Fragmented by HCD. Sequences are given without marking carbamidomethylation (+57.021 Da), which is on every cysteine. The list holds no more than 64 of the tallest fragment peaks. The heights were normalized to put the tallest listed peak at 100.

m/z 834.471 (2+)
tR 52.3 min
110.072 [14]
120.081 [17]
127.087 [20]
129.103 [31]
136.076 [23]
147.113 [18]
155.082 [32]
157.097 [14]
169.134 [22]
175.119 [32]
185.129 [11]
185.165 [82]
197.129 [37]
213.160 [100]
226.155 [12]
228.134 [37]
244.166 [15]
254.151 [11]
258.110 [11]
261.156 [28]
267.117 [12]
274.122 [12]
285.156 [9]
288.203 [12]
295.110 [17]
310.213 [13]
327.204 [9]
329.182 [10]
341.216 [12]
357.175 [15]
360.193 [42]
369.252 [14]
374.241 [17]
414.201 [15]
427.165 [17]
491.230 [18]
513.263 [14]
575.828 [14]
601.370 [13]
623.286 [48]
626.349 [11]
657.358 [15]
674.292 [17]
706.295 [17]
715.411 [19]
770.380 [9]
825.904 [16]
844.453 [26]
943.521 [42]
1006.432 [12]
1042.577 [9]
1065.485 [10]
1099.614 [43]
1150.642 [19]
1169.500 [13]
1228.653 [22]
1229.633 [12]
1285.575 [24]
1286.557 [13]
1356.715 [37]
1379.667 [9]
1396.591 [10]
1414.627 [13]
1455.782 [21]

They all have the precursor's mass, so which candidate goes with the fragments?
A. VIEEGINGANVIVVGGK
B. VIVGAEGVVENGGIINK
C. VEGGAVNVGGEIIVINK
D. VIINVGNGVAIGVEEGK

B. Matches among the b and y ions: 4 for A, 14 for B, 5 for C and 4 for D.

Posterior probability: 99%
Explained peaks:
y1: 147.113
y2: 261.156
y3: 374.241
y6: 601.370
y7: 715.411
y8: 844.453
y9: 943.521
y11: 1099.614
y12: 1228.653
y14: 1356.715
y15: 1455.782
b2: 213.160
b4: 369.252
b7: 626.349
y1-H2O: 129.103
a2: 185.165
int(VGA): 228.134
int(GAE): 258.110
int(IIN): 341.216
int(VGAE): 357.175